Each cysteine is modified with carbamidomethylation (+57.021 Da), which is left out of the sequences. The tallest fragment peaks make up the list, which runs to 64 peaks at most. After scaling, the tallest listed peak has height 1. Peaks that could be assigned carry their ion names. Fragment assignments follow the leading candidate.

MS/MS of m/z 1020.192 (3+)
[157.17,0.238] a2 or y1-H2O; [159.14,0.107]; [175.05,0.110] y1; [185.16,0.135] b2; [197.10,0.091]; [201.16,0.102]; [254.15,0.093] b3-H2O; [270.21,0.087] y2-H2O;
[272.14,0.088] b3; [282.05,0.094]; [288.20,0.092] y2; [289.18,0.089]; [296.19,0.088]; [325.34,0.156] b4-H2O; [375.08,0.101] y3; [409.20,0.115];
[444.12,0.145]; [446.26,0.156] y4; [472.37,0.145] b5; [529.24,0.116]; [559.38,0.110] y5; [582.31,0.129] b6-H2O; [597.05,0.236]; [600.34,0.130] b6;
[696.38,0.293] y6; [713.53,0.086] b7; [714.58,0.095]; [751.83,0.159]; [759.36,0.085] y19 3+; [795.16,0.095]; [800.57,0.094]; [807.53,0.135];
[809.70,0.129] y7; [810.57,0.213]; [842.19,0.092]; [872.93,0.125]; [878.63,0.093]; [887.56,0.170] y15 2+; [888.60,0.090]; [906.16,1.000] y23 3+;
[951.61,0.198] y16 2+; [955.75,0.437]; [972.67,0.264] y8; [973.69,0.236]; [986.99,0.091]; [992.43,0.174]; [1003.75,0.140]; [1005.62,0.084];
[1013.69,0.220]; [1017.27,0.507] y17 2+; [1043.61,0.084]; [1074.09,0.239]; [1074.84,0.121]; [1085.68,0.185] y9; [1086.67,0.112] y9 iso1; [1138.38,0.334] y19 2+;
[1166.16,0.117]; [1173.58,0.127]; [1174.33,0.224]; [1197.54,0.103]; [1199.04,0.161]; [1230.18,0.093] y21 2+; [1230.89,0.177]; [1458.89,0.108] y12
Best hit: ALSAEQLAELMQADEMELIYLHLASLR (99%)
Modified residues: none
Elemental formula: C134H220N34O43S2
Monoisotopic mass: 3057.5515 Da
Cleavages seen: 20 of 26
Observed mass: 3057.554 Da

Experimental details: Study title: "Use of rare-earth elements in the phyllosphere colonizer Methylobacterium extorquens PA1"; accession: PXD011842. The sample was prepared from Methylorubrum extorquens PA1. Recorded for this sample: strain: PA1; material: bacterial cells. Enzyme: trypsin. Setup: Orbitrap Fusion, HCD. The fragment scans are low resolution (about ±0.5 m/z).